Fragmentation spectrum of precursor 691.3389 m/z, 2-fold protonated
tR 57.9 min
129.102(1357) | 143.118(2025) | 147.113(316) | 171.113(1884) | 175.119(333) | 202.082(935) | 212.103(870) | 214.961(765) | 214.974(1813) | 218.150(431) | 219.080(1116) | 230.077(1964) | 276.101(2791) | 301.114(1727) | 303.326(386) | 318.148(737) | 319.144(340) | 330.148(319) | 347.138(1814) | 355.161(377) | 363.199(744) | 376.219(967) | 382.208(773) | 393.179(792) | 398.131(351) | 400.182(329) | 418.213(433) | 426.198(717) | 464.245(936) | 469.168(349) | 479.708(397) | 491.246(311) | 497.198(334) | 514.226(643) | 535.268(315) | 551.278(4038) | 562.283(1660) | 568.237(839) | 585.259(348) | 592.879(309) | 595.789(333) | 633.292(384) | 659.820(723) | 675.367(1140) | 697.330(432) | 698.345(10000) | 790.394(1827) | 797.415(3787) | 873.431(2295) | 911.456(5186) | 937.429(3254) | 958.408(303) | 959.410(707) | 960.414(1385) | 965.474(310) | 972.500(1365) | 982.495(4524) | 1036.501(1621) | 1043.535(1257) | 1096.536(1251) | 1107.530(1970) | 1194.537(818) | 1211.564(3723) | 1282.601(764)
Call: VADNANVFSTSTR
Confidence in the match: 99%
Competing matches: none
PTMs: none; Elemental formula: C57H92N18O22; Cleavages seen: 11 of 12; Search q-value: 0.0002; Stretches of unproven order: S11-T12
Assignments: 698.345 (y6), 911.456 (y8), 982.495 (y9), 551.278 (y5), 797.415 (y7), 1211.564 (y11), 143.118 (a2), 230.077 (int(DN)), 171.113 (b2), 301.114 (int(ADN)), 1096.536 (y10), 464.245 (y4), 202.082 (int(DN-CO)), 568.237 (b6-NH3), 1194.537 (y11-NH3), 1282.601 (y12), 363.199 (y3), 633.292 (y12-NH3++), 585.259 (b6), 175.119 (y1), 400.182 (b4), 965.474 (y9-NH3)
Another precursor seems to contribute: GAM(+15.99)AVM(+15.99)DIADSAAK [z=2] - 147.113 (y1), 218.150 (y2), 276.101 (b3), 347.138 (b4), 376.219 (y4), 491.246 (y5), 562.283 (y6), 675.367 (y7), 790.394 (y8), 937.429 (y9), 1036.501 (y10), 1107.530 (y11)

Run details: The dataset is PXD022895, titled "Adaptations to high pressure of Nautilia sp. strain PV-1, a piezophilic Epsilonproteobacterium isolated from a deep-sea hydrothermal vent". The origin of the sample is Nautilia sp. PV-1. Conditions of this sample: strain: PV-1; material: cells; genome: NZ_CP026530. The peptides come from proteins digested with trypsin. Tandem mass spectra were obtained on Q Exactive HF.